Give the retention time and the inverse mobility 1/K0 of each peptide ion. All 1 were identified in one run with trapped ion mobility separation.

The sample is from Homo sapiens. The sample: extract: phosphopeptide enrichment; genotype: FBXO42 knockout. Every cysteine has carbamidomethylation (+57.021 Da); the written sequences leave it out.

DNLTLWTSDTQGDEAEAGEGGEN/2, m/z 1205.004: 33.6 min, 1/K0 1.213